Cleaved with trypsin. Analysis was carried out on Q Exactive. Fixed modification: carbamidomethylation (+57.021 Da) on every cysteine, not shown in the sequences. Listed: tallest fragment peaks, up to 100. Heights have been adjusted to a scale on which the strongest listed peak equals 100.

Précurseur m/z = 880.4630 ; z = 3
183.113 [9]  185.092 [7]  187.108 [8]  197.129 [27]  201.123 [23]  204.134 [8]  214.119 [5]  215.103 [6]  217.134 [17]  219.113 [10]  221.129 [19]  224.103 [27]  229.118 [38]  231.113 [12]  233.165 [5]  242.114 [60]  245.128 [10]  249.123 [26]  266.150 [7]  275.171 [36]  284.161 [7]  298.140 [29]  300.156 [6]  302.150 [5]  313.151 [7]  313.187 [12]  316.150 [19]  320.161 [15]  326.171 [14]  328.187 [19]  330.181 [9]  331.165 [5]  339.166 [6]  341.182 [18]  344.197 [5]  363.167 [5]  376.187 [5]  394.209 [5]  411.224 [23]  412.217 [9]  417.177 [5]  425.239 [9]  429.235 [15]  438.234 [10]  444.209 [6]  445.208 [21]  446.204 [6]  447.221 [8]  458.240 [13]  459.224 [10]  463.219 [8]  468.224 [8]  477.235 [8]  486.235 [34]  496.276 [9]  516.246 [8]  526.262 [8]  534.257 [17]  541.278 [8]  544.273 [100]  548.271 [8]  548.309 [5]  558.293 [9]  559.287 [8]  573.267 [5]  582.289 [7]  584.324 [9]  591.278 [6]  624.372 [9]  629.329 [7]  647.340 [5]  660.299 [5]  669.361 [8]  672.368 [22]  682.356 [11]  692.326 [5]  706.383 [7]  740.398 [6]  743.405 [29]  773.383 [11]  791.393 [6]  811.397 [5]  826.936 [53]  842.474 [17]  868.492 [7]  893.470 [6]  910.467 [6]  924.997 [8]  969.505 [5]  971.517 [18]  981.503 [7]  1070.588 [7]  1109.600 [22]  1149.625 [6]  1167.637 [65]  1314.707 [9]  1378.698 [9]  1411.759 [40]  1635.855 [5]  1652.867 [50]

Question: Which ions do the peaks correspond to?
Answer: 204.134 is y2+; 275.171 is y3+; 447.221 is y5+; 544.273 is y6+; 672.368 is y7+; 743.405 is y8+; 842.474 is y9+; 971.517 is y10+; 1070.588 is y11+; 1167.637 is y12+; 584.324 is y12++; 1314.707 is y13+; 1411.759 is y14+; 706.383 is y14++; 1652.867 is y17+; 826.936 is y17++; 924.997 is y19++; 229.118 is b2+; 328.187 is b3+; 429.235 is b4+; 647.340 is b6+; 791.393 is b8+; 187.108 is y2-NH3+; 526.262 is y6-H2O+; 1149.625 is y12-H2O+; 411.224 is b4-H2O+; 558.293 is b5-H2O+; 629.329 is b6-H2O+; 773.383 is b8-H2O+; 969.505 is b10-H2O+; 201.123 is a2+; 185.092 is internal SP; 197.129 is internal PV; 215.103 is internal DV; 217.134 is internal PF-CO; 219.113 is internal FA; 221.129 is internal TF-CO; 224.103 is internal GSP-H2O; 231.113 is internal TF-H2O; 242.114 is internal GSP; 245.128 is internal PF; 249.123 is internal TF; 266.150 is internal SPV-H2O; 284.161 is internal SPV; 298.140 is internal DVT-H2O; 300.156 is internal EVA; 302.150 is internal TFA-H2O; 313.151 is internal AGSP; 316.150 is internal DVT; 320.161 is internal TFA; 326.171 is internal PVE; 339.166 is internal PGSP; 341.182 is internal GSPV; 344.197 is internal FPV; 363.167 is internal FAGS; 425.239 is internal PVEV; 438.234 is internal PVPGS; 463.219 is internal DVTF; 486.235 is internal PGSPF; 496.276 is internal PVEVA; 624.372 is internal PVEVAK; 669.361 is internal PFPVEV

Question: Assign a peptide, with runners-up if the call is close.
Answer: {"IDVTFAGSPVPGSPFPVEVAKPGDAGK": "confident"}